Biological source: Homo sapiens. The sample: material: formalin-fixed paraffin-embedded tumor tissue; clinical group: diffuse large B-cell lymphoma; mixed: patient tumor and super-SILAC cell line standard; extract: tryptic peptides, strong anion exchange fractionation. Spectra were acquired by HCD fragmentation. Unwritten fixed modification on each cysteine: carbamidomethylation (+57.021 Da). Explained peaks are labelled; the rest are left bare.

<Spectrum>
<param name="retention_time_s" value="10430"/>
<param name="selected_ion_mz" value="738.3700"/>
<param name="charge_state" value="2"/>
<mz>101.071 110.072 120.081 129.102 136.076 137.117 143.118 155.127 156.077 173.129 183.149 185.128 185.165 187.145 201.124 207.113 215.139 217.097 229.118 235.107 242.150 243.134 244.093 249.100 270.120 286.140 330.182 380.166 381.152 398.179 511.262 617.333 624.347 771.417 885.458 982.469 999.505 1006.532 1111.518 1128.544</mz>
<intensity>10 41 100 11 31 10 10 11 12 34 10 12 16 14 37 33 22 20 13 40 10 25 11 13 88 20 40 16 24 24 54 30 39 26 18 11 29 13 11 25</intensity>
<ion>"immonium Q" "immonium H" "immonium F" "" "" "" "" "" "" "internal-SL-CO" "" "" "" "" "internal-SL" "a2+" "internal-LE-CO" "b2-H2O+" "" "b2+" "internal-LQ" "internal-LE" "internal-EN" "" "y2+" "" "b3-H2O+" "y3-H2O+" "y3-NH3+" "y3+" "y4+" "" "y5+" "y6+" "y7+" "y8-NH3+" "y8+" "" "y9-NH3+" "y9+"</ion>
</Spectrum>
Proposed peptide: FSLENNFLLQHN
P(correct): 99%
Molecular formula: C67H98N18O20; Monoisotopic mass: 1474.7205 Da; Source protein: Signal transducer and activator of transcription 1-alpha/beta (STAT1, P42224); Location: 71-82; Measured neutral mass: 1474.725 Da